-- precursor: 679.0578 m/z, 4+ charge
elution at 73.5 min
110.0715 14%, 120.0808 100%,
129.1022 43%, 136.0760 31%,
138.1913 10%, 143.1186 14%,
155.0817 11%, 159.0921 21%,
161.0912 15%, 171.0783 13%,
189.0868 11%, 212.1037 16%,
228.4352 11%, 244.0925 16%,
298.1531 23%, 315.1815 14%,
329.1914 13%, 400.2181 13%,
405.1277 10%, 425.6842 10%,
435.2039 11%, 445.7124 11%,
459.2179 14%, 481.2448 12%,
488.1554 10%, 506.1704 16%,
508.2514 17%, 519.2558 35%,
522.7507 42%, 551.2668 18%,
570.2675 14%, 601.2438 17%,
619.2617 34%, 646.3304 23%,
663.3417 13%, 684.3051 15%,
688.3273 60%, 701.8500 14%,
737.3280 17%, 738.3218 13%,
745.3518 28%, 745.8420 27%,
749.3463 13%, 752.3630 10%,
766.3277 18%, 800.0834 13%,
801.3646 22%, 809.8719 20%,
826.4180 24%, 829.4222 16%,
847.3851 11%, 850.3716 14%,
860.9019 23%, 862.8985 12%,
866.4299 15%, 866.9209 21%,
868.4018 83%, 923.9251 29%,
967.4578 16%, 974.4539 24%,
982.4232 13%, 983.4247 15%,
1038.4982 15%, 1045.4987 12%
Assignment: TSDSDIFTDIENPSSHVPEFSSSSK, probability 99%
PTMs: none | Precursor error: -0.7 ppm | Bonds covered: 12 of 24 | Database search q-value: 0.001 | Precursor neutral mass: 2712.202 Da
Fragment assignments:
  120.0808 imm. F
  868.4018 y8
  688.3273 y13(2+)
  129.1022 y1-H2O
  619.2617 b6
  923.9251 y17(2+)
  745.3518 y14(2+)
  974.4539 y18(2+)
  801.3646 y15-NH3(2+)
  809.8719 y15(2+)
  766.3277 b7
  508.2514 internal PSSHV
  601.2438 b6-H2O
  212.1037 internal NP
  506.1704 b5
  244.0925 internal EN
  967.4578 y9
  161.0912 y3(2+)
  866.4299 y16(2+)
  110.0715 imm. H
  459.2179 y13(3+)
  171.0783 b2-H2O
  189.0868 b2
  488.1554 b5-H2O
  405.1277 internal SDSD

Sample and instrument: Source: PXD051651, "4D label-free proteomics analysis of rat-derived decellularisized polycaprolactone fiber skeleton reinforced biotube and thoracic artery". The sample analysed here came from Rattus norvegicus. The proteins underwent trypsin digestion. Run on Orbitrap Fusion, fragmented with HCD.